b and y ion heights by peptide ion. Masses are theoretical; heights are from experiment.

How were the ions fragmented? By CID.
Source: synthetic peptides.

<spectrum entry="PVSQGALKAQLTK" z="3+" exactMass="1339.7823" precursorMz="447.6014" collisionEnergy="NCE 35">
<productMz>147.113 197.128 245.155 248.160 284.160 344.721 361.245 391.232 401.263 412.219 426.751 436.782 465.293 469.241 489.303 490.780 529.322 540.278 547.322 560.340 572.838 597.846 622.372 653.362 688.435 781.457 801.519 929.578</productMz>
<y>3.0 12.0 2.0 3.0 1.0 2.0 3.0 3.0 2.0 4.0 4.0 2.0 4.0 2.0 2.0 1.0 2.0 5.0 2.0 12.0 100.0 2.0 45.0 3.0 5.0 1.0 2.0 2.0</y>
<label>"y1" "b2" "y4++" "y2" "b3" "y6++" "y3" "b8++" "y7++" "b4" "b9++" "y8++" "y9++" "b5" "y4" "b10++" "y10++" "b6" "b11++" "y5" "y11++" "b12++" "y12++" "b7" "y6" "b8" "y7" "y9"</label>
</spectrum>

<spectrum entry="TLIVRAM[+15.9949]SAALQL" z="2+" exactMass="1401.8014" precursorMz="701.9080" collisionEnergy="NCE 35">
<productMz>215.139 260.160 328.223 373.245 427.292 444.282 480.271 515.319 515.789 572.331 583.393 594.842 602.351 636.361 651.384 654.430 749.386 801.465 820.423 888.497 959.534 976.524 1030.571 1075.593 1143.655 1188.677</productMz>
<y>2.0 13.0 4.0 12.0 4.0 7.0 2.0 4.0 28.0 60.0 10.0 9.0 9.0 100.0 2.0 5.0 3.0 19.0 8.0 7.0 34.0 7.0 53.0 8.0 64.0 2.0</y>
<label>"b2" "y2" "b3" "y3" "b4" "y4" "b9++" "y5" "b10++" "b11++" "b5" "y11++" "y6" "b12++" "y12++" "b6" "y7" "b7" "y8" "b8" "b9" "y9" "b10" "y10" "b11" "y11"</label>
</spectrum>

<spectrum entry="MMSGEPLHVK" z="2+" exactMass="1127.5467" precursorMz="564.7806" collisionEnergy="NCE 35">
<productMz>246.181 263.088 350.120 383.240 390.224 407.142 433.740 496.324 499.260 536.184 593.377 722.420 746.321 779.441 866.473 883.380 982.448 997.514</productMz>
<y>5.0 17.0 6.0 5.0 1.0 1.0 16.0 2.0 14.0 12.0 43.0 4.0 3.0 16.0 100.0 19.0 8.0 9.0</y>
<label>"y2" "b2" "b3" "y3" "y7++" "b4" "y8++" "y4" "y9++" "b5" "y5" "y6" "b7" "y7" "y8" "b8" "b9" "y9"</label>
</spectrum>

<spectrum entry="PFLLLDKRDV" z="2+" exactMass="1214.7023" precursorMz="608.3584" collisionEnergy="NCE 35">
<productMz>233.113 245.128 358.213 373.214 389.214 429.756 471.297 486.298 492.305 517.309 549.819 559.832 584.381 632.336 699.408 745.420 827.503 858.504 971.588 983.604 1118.657</productMz>
<y>2.1 35.4 47.9 2.1 9.4 3.1 25.0 32.3 10.4 100.0 46.9 28.1 12.5 36.5 44.8 51.0 3.1 43.8 28.1 1.0 3.1</y>
<label>"y2" "b2" "b3" "y6++" "y3" "y7++" "b4" "y8++" "b8++" "y4" "b9++" "y9++" "b5" "y5" "b6" "y6" "b7" "y7" "y8" "b8" "y9"</label>
</spectrum>

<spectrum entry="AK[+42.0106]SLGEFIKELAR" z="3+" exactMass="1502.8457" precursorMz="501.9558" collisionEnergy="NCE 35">
<productMz>242.150 329.182 438.769 488.283 531.801 588.343 616.378 631.859 716.912</productMz>
<y>9.0 3.0 2.0 2.0 7.0 10.0 1.0 100.0 2.0</y>
<label>"b2" "b3" "y7++" "y4" "y9++" "y10++" "y5" "y11++" "y12++"</label>
</spectrum>

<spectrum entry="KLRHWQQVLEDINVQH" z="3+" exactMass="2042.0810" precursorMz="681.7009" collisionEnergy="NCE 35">
<productMz>249.127 284.135 361.216 383.204 398.287 425.246 489.275 497.247 535.346 538.809 595.351 597.809 610.331 659.873 661.839 717.386 721.426 725.358 773.928 823.408 830.950 849.484 854.400 880.484 901.458 944.513 958.000 967.484 977.543 1066.553 1076.611 1189.695 1194.611 1433.765</productMz>
<y>2.0 2.0 1.0 6.0 1.0 4.0 7.0 6.0 4.0 31.0 29.0 3.0 9.0 19.0 6.0 21.0 3.0 8.0 12.0 6.0 27.0 4.0 13.0 33.0 5.0 100.0 4.0 17.0 2.0 4.0 2.0 2.0 1.0 2.0</y>
<label>"y4++" "y2" "b5++" "y3" "b3" "b6++" "b7++" "y4" "b4" "b8++" "b9++" "y10++" "y5" "b10++" "y11++" "b11++" "b5" "y6" "b12++" "y13++" "b13++" "b6" "y7" "b14++" "y14++" "b15++" "y15++" "y8" "b7" "y9" "b8" "b9" "y10" "b11"</label>
</spectrum>

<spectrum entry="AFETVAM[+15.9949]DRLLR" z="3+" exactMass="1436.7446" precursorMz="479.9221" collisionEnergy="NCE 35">
<productMz>219.113 348.155 401.287 410.229 445.747 449.203 495.282 545.805 548.271 610.327 619.309 683.861</productMz>
<y>15.0 4.0 6.0 6.0 19.0 3.0 8.0 21.0 5.0 100.0 3.0 2.0</y>
<label>"b2" "b3" "y3" "y6++" "y7++" "b4" "y8++" "y9++" "b5" "y10++" "b6" "y11++"</label>
</spectrum>

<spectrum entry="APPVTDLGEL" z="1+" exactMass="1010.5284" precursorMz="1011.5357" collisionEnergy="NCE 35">
<productMz>365.218 431.250 466.266 581.293 647.325 694.377 751.398 843.446 880.441 940.499</productMz>
<y>2.0 1.0 6.0 19.0 10.0 49.0 23.0 30.0 100.0 15.0</y>
<label>"b4" "y4" "b5" "b6" "y6" "b7" "b8" "y8" "b9" "y9"</label>
</spectrum>

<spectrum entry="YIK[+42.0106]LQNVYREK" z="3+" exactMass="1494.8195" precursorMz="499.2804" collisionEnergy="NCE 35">
<productMz>277.155 344.705 401.727 404.719 447.260 451.261 468.749 525.291 560.344 595.320 610.343 610.843 666.885 675.364 688.403 694.388 802.446 808.431</productMz>
<y>8.0 2.0 2.0 2.0 10.0 1.0 4.0 28.0 2.0 13.0 100.0 66.0 21.0 2.0 1.0 2.0 4.0 2.0</y>
<label>"b2" "b5++" "b6++" "y6++" "b3" "b7++" "y7++" "y8++" "b4" "y4" "y9++" "b9++" "y10++" "b10++" "b5" "y5" "b6" "y6"</label>
</spectrum>

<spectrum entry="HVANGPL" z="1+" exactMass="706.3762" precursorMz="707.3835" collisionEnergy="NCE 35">
<productMz>229.155 237.135 286.176 308.172 400.219 422.215 471.256 479.236 570.325 576.289</productMz>
<y>33.0 40.0 24.0 20.0 13.0 49.0 60.0 100.0 37.0 20.0</y>
<label>"y2" "b2" "y3" "b3" "y4" "b4" "y5" "b5" "y6" "b6"</label>
</spectrum>

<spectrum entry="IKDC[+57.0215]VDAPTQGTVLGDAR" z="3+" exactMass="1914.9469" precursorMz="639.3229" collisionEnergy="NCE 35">
<productMz>242.186 246.156 357.213 361.183 401.692 418.204 450.218 458.746 500.742 509.270 517.244 531.289 557.796 564.771 593.315 616.312 630.357 650.828 693.340 700.362 731.339 749.882 778.393 788.426 802.376 835.906 837.891 871.425 899.429 901.939 916.485 1000.477 1017.532 1128.535 1286.604</productMz>
<y>3.0 65.0 2.0 7.0 2.0 84.0 10.0 7.0 10.0 4.0 3.0 100.0 38.0 26.0 22.0 22.0 34.0 2.0 53.0 1.0 26.0 53.0 9.0 31.0 40.0 35.0 8.0 4.0 2.0 3.0 7.0 10.0 3.0 3.0 1.0</y>
<label>"b2" "y2" "b3" "y3" "b7++" "y4" "b8++" "y9++" "b9++" "y10++" "b4" "y5" "y11++" "b10++" "y12++" "b5" "y6" "y13++" "b13++" "y14++" "b6" "b14++" "b15++" "y8" "b7" "b16++" "y16++" "b17++" "b8" "y17++" "y9" "b9" "y10" "b10" "b12"</label>
</spectrum>

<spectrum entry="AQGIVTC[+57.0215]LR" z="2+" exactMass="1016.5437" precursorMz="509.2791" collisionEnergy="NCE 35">
<productMz>175.119 200.103 257.124 288.203 324.679 370.208 381.221 448.234 469.277 473.761 549.281 570.325 648.350 730.355 761.434 818.455 843.439</productMz>
<y>3.0 27.0 14.0 3.0 2.0 35.0 3.0 10.0 17.0 5.0 43.0 4.0 100.0 2.0 12.0 96.0 4.0</y>
<label>"y1" "b2" "b3" "y2" "y5++" "b4" "y6++" "y3" "b5" "y8++" "y4" "b6" "y5" "b7" "y6" "y7" "b8"</label>
</spectrum>

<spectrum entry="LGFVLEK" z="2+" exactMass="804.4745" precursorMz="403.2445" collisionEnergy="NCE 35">
<productMz>147.113 171.113 276.155 318.181 389.239 417.250 488.308 530.334 635.376 659.376 692.398</productMz>
<y>5.0 28.0 7.0 28.0 33.0 6.0 32.0 5.0 100.0 7.0 96.0</y>
<label>"y1" "b2" "y2" "b3" "y3" "b4" "y4" "b5" "y5" "b6" "y6"</label>
</spectrum>